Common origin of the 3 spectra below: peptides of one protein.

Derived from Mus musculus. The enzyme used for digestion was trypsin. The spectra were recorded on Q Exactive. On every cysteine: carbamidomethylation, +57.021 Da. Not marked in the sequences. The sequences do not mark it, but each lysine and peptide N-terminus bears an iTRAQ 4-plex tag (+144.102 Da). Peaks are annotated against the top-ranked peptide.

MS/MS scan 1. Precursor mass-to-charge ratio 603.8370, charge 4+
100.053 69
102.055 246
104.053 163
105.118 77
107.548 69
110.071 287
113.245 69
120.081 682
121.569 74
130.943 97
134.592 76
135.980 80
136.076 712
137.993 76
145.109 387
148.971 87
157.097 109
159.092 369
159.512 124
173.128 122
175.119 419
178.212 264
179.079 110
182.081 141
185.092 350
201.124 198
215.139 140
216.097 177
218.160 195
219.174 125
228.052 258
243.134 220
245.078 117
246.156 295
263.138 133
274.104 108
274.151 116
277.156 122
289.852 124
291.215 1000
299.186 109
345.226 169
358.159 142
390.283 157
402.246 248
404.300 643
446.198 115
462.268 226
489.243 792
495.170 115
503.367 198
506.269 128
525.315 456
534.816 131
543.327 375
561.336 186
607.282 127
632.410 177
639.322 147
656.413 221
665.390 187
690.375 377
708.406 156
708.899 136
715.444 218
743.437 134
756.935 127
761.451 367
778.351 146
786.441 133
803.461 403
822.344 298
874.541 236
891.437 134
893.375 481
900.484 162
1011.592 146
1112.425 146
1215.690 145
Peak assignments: y_1 at 291.22, y_2 at 404.30, y_3 at 503.37, y_4 at 632.41, y_5 at 761.45, y_6 at 874.54, y_7 at 1011.59, y_8²⁺ at 534.82, y_9 at 1215.69, y_11²⁺ at 708.41, y_12²⁺ at 756.94, b_2 at 345.23, b_4 at 543.33, b_5 at 656.41, b_7 at 900.48, y_5-H2O at 743.44, b_4-H2O at 525.32, int. IED at 358.16, int. PSIFGH at 639.32, imm. E at 102.06, imm. H at 110.07, imm. F at 120.08, tag ion at 145.11
Hits:
#1 VTPTIEDPSIFGHIEEVLK: 0.99

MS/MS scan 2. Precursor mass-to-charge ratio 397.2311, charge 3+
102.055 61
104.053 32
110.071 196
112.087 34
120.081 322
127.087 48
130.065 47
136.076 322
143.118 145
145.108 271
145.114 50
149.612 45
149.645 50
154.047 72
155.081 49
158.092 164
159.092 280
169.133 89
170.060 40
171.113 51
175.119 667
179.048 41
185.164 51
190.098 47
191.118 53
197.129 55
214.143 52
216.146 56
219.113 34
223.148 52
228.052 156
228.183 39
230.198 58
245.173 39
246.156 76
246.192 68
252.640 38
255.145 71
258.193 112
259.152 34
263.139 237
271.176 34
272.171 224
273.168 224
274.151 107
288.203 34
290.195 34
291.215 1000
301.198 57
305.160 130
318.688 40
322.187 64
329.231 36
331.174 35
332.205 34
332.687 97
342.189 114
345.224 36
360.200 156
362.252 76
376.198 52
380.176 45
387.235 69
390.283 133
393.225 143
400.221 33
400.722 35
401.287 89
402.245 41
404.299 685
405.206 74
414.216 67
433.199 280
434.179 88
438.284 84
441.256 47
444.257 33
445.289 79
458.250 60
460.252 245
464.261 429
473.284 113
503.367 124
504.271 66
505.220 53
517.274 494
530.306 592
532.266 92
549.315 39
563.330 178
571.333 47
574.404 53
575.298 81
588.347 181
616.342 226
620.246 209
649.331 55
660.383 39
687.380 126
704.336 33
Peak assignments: y_1 at 175.12, y_2 at 322.19, y_3 at 393.23, y_4 at 464.26, y_5 at 563.33, y_6 at 660.38, b_1 at 273.17, b_2 at 360.20, b_3 at 473.28, b_4 at 530.31, y_1-NH3 at 158.09, y_2-NH3 at 305.16, y_3-NH3 at 376.20, b_2-H2O at 342.19, a_1 at 245.17, a_2 at 332.21, a_3 at 445.29, imm. R-NH3 at 112.09, imm. F at 120.08, tag ion at 145.11
Hits:
#1 QSIGPVAAFR: 0.99

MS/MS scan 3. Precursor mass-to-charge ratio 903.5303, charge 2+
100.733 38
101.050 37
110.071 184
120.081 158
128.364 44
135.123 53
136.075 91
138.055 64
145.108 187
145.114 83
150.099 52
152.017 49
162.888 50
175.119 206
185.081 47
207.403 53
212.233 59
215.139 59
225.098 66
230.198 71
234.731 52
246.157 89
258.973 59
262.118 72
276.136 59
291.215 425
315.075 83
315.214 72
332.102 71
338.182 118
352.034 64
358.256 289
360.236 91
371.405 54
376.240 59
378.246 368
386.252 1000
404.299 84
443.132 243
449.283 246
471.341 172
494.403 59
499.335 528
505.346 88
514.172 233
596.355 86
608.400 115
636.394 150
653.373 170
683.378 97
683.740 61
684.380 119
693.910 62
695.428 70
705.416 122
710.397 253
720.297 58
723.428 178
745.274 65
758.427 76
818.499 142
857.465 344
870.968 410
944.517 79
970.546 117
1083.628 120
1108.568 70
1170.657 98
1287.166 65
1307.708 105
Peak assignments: y_1 at 291.22, y_2 at 378.25, y_3 at 449.28, y_4 at 596.36, y_5 at 653.37, y_6 at 710.40, y_7 at 857.47, y_8 at 970.55, y_9 at 1083.63, y_10 at 1170.66, y_11 at 1307.71, b_2 at 315.21, b_3 at 386.25, b_4 at 499.34, b_5 at 636.39, b_6 at 723.43, b_14²⁺ at 758.43, y_2-H2O at 360.24, b_6-H2O at 705.42, b_7-H2O at 818.50, a_1 at 230.20, a_3 at 358.26, a_4 at 471.34, a_5 at 608.40, a_6 at 695.43, int. HS at 225.10, int. FGG at 262.12, int. GFA at 276.14, int. IHS at 338.18, imm. H at 110.07, imm. F at 120.08, tag ion at 145.11
Hits:
#1 IGAIHSLIFGGFASK: 0.99

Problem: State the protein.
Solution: Acyl-CoA synthetase short-chain family member 3, mitochondrial (Acss3, Q14DH7).

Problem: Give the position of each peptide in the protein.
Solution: IGAIHSLIFGGFASK (186-200), QSIGPVAAFR (620-629), VTPTIEDPSIFGHIEEVLK (661-679).

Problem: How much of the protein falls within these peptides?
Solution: Of the 682 residues in the protein, the peptides cover 44, or 6%.